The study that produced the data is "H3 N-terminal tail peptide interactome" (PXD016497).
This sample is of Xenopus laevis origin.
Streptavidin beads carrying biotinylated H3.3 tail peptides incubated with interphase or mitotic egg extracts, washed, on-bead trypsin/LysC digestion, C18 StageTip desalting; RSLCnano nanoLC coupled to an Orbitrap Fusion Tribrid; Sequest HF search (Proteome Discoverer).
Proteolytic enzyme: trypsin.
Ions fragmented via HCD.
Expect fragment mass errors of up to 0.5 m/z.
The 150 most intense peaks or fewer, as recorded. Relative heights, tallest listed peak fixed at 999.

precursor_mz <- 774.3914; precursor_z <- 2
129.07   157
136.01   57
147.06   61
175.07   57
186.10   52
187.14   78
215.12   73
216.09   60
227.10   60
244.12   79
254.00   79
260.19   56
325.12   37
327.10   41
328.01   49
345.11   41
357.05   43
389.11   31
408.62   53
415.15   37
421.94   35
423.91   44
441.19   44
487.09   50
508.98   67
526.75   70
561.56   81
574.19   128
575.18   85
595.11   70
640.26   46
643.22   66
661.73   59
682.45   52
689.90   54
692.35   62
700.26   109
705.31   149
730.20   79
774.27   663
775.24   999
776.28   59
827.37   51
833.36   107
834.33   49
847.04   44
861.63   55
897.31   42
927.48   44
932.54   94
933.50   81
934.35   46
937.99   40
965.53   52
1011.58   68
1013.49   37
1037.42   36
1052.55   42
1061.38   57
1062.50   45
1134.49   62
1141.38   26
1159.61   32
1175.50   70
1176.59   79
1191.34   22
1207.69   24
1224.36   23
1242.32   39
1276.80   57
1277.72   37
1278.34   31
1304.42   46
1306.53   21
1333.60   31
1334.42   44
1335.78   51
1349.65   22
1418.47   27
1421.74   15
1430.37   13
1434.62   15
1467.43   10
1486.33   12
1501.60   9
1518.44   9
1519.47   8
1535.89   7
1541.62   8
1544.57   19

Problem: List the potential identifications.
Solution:
#1 LTGTNEVQMGQELK: 0.99

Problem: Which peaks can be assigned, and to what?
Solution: [(147.06, "y1"), (260.19, "y2"), (389.11, "y3"), (574.19, "y5"), (705.31, "y6"), (833.36, "y7"), (932.54, "y8"), (1061.38, "y9"), (1175.50, "y10"), (1333.60, "y12"), (1434.62, "y13"), (215.12, "b2"), (487.09, "b5"), (1159.61, "b11"), (129.07, "y1-H2O"), (1013.49, "b10-H2O"), (187.14, "a2"), (244.12, "a3"), (345.11, "a4"), (834.33, "y7 M+1"), (1062.50, "y9 M+1")]

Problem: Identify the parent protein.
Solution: Structural maintenance of chromosomes flexible hinge domain-containing protein 1 (smchd1.L, A0A1L8FYP6), residues 1148 to 1161.

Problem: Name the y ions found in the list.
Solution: y1, y2, y3, y5, y6, y7, y8, y9, y10, y12 and y13.